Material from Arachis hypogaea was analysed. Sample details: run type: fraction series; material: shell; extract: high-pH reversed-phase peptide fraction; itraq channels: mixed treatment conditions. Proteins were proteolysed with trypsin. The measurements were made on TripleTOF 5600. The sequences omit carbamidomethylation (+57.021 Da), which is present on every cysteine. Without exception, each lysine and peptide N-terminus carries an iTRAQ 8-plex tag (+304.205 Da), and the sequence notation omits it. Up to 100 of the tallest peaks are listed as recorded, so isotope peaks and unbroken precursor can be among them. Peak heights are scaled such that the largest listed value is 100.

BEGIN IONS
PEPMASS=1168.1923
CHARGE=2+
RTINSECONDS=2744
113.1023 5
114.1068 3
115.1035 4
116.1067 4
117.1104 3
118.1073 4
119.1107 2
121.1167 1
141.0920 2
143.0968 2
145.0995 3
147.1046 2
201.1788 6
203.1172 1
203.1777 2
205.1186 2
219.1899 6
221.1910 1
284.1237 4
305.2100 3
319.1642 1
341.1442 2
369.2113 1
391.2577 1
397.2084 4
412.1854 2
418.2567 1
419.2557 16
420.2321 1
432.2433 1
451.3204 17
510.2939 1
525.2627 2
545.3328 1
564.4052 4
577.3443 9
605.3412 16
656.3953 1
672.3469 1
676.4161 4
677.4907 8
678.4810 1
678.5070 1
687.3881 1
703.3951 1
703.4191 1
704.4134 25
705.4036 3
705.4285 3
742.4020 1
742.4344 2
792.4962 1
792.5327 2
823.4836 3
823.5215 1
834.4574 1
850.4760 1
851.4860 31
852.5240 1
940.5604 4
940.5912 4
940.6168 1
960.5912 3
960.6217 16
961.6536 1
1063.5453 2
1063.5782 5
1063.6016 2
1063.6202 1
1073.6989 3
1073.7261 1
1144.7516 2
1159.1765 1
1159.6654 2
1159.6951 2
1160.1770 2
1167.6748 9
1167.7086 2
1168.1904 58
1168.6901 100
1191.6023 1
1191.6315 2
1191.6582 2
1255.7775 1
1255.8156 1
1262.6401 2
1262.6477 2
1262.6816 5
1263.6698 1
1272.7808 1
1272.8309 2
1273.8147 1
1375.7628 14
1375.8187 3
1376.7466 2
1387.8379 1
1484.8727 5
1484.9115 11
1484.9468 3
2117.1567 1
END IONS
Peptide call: NWVFPDQALPADLIK (secure)
Modified residues: only the fixed ones
Elemental formula: C96[13C]14H171N25[15N]2O28
Explained intensity: 42%
Bond coverage: 13 of 14
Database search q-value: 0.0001
Observed mass: 2334.370 Da
Peak annotations:
| m/z | ion |
|---|---|
| 113.10 | reporter ion |
| 114.11 | reporter ion |
| 115.10 | reporter ion |
| 116.11 | reporter ion |
| 117.11 | reporter ion |
| 118.11 | reporter ion |
| 119.11 | reporter ion |
| 121.12 | reporter ion |
| 284.12 | PAD internal |
| 391.26 | a1 |
| 397.21 | LPAD internal |
| 412.19 | PDQA internal |
| 419.26 | b1 |
| 451.32 | y1 |
| 510.29 | PADLI internal |
| 564.41 | y2 |
| 577.34 | a2 |
| 605.34 | b2 |
| 676.42 | a3 |
| 677.49 | y3 |
| 687.39 | b3-NH3 |
| 704.41 | b3 |
| 792.53 | y4 |
| 823.48 | a4 |
| 834.46 | b4-NH3 |
| 851.49 | b4 |
| 960.59 | y6 |
| 1063.55 | b6 |
| 1073.70 | y7 |
| 1144.75 | y8 |
| 1159.18 | parent-H2O^2+ |
| 1159.67 | parent-NH3^2+ |
| 1160.18 | parent-NH3^2+ isotope |
| 1191.60 | b7 |
| 1255.78 | y9-NH3 |
| 1262.65 | b8 |
| 1272.78 | y9 |
| 1375.76 | b9 |
| 1387.84 | y10 |
| 1484.87 | y11 |